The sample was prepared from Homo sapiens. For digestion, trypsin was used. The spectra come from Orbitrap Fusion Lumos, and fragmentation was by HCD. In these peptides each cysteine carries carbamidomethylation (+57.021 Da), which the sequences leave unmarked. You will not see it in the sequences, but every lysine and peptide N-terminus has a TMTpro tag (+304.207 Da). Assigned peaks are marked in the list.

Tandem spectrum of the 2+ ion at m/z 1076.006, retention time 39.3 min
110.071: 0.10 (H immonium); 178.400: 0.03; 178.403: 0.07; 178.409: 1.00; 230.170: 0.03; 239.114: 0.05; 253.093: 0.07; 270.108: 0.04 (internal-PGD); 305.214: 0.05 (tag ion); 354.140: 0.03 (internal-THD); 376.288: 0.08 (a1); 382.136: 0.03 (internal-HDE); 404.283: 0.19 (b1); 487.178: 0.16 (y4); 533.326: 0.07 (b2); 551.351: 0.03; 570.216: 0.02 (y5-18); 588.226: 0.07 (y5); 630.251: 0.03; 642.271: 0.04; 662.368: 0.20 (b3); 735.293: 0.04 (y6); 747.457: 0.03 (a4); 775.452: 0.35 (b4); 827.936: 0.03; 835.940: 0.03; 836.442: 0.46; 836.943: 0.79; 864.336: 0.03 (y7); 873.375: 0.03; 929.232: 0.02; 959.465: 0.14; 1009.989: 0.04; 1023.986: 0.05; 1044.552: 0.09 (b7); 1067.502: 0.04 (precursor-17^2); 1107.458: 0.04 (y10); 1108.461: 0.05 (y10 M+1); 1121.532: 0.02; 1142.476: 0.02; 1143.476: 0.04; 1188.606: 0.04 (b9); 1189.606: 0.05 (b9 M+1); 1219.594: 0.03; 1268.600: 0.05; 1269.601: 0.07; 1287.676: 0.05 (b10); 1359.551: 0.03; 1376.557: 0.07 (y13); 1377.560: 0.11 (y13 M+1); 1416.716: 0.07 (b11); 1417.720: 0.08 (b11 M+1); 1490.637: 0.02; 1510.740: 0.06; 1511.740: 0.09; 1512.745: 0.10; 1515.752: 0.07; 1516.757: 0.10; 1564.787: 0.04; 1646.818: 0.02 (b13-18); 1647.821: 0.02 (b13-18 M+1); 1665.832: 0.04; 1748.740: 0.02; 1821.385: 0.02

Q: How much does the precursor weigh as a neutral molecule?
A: First m/z − 1.00728, then × 2: 2149.997 Da.

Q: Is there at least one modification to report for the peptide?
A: No modification to report.

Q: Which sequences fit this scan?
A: VEELPGDSGVEFTHDES (prob. 99%)

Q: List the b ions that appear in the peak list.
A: b1, b2, b3, b4, b7, b9, b10 and b11.